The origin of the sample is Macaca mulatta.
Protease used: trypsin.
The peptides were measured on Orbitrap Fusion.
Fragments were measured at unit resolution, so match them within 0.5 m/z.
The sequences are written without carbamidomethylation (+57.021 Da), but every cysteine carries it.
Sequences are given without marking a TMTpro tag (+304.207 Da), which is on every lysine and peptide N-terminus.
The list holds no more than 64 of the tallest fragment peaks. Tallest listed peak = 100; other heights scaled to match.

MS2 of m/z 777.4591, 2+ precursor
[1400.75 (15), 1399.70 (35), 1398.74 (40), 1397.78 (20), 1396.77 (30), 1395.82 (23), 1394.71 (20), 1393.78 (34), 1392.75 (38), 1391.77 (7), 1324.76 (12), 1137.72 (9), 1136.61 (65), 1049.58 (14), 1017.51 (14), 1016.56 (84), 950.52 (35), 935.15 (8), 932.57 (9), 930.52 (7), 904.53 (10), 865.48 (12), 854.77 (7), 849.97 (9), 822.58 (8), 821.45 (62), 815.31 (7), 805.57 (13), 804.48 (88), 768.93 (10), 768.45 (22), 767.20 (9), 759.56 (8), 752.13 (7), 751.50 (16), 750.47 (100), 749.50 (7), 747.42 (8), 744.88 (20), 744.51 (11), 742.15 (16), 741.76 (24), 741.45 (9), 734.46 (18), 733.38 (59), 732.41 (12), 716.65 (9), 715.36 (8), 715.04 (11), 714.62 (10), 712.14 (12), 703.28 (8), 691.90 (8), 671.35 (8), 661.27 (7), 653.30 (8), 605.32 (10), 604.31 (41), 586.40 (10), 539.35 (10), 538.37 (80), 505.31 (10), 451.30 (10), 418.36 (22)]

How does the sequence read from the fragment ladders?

Taking the precursor at m/z 777.4591 with its charge of 2+, we get a neutral mass of 1552.904 Da.

y ions, from the C-terminus, starting at water plus a proton (19.018):
y1 451.30: +432.28 = K(+304.21)
y2 538.37: +87.07 = S
y3 653.30: +114.93 = D
y4 750.47: +97.17 = P
y5 821.45: +70.98 = A
y6 950.52: +129.07 = E
y7 1049.58: +99.06 = V
y8 1136.61: +87.03 = S
The last y ion falls 417.30 short of MH+, which corresponds to L/I with the terminal +304.21

Take a proton (1.007) as the start and read the b series from the N-terminus:
b1 418.36: +417.35 = L/I with the terminal +304.21
b2 505.31: +86.95 = S
b3 604.31: +99.00 = V
b4 733.38: +129.07 = E
b5 804.48: +71.10 = A
b7 1016.56: +212.08 = a mass that would fit D + P, or L/I + V
From the last b ion up to MH+ less water: 519.34 = a mass that would fit K(+304.21) + S

The spectrum is assigned to LSVEAPDSK, calculated mass 1552.896 Da. The ladders do not distinguish L from I.

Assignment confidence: confident, 99%
Fragment matches:
b1: 418.36
y1: 451.30
b2: 505.31
y2: 538.37
y2 M+1: 539.35
b3-H2O: 586.40
b3: 604.31
b3 M+1: 605.32
y3: 653.30
b4-H2O: 715.36
y4-H2O: 732.41
b4: 733.38
b4 M+1: 734.46
y4: 750.47
y4 M+1: 751.50
p-H2O++: 768.45
b5: 804.48
b5 M+1: 805.57
y5: 821.45
y5 M+1: 822.58
y6: 950.52
b7: 1016.56
b7 M+1: 1017.51
y7: 1049.58
y8: 1136.61
y8 M+1: 1137.72